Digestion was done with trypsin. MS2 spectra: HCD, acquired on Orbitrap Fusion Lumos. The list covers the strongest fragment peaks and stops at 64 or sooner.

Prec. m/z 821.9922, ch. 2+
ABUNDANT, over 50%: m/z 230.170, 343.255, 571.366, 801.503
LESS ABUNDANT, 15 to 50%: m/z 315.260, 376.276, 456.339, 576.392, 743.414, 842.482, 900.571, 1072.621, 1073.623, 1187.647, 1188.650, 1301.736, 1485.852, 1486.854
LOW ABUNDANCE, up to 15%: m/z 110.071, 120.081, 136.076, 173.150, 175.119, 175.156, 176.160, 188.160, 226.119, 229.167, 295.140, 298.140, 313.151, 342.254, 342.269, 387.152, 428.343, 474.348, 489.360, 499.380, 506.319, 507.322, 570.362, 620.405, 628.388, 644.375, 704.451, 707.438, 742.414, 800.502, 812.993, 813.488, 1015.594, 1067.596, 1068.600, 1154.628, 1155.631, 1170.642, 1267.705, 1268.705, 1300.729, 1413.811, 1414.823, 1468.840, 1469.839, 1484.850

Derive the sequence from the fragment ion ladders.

Neutral precursor mass: 1641.970 Da, from m/z 821.9922 at charge 2+.

y series | from C-terminus | start H2O + H+ (19.018):
y1 376.276: +357.258 = K(+229.16)
y2 489.360: +113.084 = L/I
y3 576.392: +87.032 = S
y4 704.451: +128.059 = Q
y5 801.503: +97.052 = P
y6 900.571: +99.068 = V
y7 1015.594: +115.023 = D
y8 1072.621: +57.027 = G
y9 1187.647: +115.026 = perhaps D
y10 1300.729: +113.082 = L/I
Remainder from the last y ion to MH+: 342.25 = L/I with the terminal +229.16

We read the b series from the N-terminus, starting from a proton (1.007):
b1 343.255: +342.248 = L/I with the terminal +229.16
b2 456.339: +113.084 = L/I
b3 571.366: +115.027 = perhaps D
b4 628.388: +57.022 = G
b5 743.414: +115.026 = D
b6 842.482: +99.068 = V
b8 1067.596: +225.114 = maybe P + Q; order not shown
b9 1154.628: +87.032 = S
b10 1267.705: +113.077 = L/I
Remainder from the last b ion to MH+ minus water: 357.26 = K(+229.16)

That gives (tmt)-LL<115.027>GDVPQSLK(tmt); these steps do not settle the rest. I and L are not distinguished.

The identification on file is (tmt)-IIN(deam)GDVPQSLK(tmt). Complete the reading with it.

- N(deam): calculated 115.027, observed 115.027
Whole peptide: calculated 1641.971 Da, measured 1641.970.

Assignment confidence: 99%
Marked peaks: y1 at 376.28; y2 at 489.36; y3 at 576.39; y4 at 704.45; y5 at 801.50; y6 at 900.57; y7 at 1015.59; y8 at 1072.62; y9 at 1187.65; y10 at 1300.73; b1 at 343.26; b2 at 456.34; b3 at 571.37; b4 at 628.39; b5 at 743.41; b6 at 842.48; b8 at 1067.60; b9 at 1154.63; b10 at 1267.71; a1 at 315.26; a2 at 428.34; precursor-H2O 2+ at 812.99; internal PQ at 226.12; internal PQS-H2O at 295.14; internal PQS at 313.15; internal N(deam)GDV at 387.15; tag ion at 230.17; y8 isotope at 1073.62; b9 isotope at 1155.63; y9 isotope at 1188.65; b10 isotope at 1268.71